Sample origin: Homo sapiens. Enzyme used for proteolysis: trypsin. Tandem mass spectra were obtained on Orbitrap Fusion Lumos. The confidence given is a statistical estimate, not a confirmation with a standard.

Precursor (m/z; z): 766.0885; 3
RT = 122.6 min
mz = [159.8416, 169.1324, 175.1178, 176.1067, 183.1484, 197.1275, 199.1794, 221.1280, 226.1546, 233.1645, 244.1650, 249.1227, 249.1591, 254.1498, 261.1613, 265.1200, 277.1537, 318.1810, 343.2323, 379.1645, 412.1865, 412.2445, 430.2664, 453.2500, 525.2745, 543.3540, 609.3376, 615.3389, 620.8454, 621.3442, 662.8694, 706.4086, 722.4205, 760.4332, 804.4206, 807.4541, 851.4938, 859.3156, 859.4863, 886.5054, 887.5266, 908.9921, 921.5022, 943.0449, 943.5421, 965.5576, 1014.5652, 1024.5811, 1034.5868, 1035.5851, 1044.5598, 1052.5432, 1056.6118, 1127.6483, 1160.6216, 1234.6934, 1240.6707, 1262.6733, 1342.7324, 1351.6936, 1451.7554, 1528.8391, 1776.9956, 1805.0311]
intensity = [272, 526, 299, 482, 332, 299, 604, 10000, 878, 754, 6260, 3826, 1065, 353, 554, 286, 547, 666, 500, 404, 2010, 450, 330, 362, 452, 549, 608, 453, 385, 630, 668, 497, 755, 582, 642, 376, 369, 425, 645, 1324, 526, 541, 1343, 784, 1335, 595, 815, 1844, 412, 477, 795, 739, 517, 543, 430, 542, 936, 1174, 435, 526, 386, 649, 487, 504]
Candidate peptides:
  TFYIIEREPLINTYISVPK, firm
Mods: none
Elemental formula: C109H170N24O30
Source protein: Trafficking protein particle complex subunit 5 (TRAPPC5, Q8IUR0)
Order not fixed by the main ion series: T1-F2, I5-E8, P9-L10, P18-K19
What each peak is:
mz,ion
221.1280,a2
244.1650,y2
249.1227,b2
412.1865,b3
1024.5811,y17^2
921.5022,y8
943.5421,y16^2 13C
886.5054,y15^2
1262.6733,b10
249.1591,internal YI-CO
226.1546,y2-H2O
943.0449,y16^2
1052.5432,b8
543.3540,y5
277.1537,internal YI
169.1324,internal VP-CO
343.2323,y3
706.4086,y6
1035.5851,y9 13C
525.2745,b4
1034.5868,y9
807.4541,y7
453.2500,b7-H2O^2
430.2664,y4
197.1275,internal VP
265.1200,internal TY